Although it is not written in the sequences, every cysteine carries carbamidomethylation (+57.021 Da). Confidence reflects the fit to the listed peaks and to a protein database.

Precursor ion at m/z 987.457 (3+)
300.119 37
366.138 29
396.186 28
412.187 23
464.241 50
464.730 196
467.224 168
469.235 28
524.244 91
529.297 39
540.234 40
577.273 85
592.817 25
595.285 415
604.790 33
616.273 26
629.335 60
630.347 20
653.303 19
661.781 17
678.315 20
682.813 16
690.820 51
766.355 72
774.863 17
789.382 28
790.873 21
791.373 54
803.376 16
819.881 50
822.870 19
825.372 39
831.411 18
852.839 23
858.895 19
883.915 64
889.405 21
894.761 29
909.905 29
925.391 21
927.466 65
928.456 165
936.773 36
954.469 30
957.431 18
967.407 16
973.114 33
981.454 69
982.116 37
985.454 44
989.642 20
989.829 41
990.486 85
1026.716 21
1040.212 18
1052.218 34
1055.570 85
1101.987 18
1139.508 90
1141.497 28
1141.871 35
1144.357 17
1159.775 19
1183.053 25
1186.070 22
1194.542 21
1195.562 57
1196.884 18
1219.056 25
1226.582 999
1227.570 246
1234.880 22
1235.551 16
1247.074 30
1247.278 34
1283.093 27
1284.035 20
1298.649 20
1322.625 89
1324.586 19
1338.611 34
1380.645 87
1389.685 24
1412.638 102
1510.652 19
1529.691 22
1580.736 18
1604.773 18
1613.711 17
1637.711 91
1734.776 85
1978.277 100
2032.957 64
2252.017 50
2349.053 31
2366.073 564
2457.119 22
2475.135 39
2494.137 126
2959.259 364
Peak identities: none
Best match: unknown

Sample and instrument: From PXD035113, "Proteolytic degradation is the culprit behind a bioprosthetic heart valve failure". Species of origin: Homo sapiens. Leaflet tissue homogenised in T-PER with protease inhibitors, acetone precipitation, urea, DTT/iodoacetamide, trypsin digestion, C18 ZipTip desalting; nanoUHPLC C18 (Bruker Fifteen column), timsTOF Pro DDA-PASEF, positive mode. Enzymatic digestion was performed using trypsin.